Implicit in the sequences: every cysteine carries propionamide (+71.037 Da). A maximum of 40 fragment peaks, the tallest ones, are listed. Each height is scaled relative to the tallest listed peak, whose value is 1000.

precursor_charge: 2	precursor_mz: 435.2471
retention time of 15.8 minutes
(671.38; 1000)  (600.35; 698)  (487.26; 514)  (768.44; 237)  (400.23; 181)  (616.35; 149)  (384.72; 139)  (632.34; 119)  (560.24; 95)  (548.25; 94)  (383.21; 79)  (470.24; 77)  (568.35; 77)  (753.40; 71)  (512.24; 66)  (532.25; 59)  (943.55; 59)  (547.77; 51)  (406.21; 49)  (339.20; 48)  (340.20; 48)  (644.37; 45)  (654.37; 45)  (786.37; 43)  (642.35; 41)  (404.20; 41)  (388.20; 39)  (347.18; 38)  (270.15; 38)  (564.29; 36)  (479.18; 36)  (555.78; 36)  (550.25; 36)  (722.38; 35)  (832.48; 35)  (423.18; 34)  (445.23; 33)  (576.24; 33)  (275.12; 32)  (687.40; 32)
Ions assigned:
ion	m/z
y(3) +PQR	400.23
y(4) +S	487.26
y(5) +L	600.35
y(6) +A	671.38
y(7) +P	768.44
y(7)(2+)	384.72
b(3) +TPA	270.15
y(3)-17	383.21
y(4)-17	470.24
y(6)-17	654.37
Sequences that fit: {"TPALSPQR": "confident"}
Modifications: none; Molecular formula: C37H64N12O12; Matched intensity: 65%; Bond coverage: 5 of 7; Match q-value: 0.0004; Source protein: Synapsin-2 (SYN2, Q92777); Residues: 421-428; Protein's organism: Homo sapiens; Stretches of unproven order: P6-R8

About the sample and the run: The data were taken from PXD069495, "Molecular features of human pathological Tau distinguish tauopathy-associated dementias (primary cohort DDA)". The sample derives from Homo sapiens. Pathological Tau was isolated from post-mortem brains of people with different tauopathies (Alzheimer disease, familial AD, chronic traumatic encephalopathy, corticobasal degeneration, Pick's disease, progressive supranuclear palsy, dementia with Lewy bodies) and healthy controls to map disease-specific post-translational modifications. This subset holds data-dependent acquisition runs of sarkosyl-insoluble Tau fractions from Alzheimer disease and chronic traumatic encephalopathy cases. Sample conditions: material: cerebral cortex; clinical group: chronic traumatic encephalopathy; extract: sarkosyl-insoluble fraction. Proteolysis was carried out with trypsin. What were the spectra measured on? timsTOF Pro.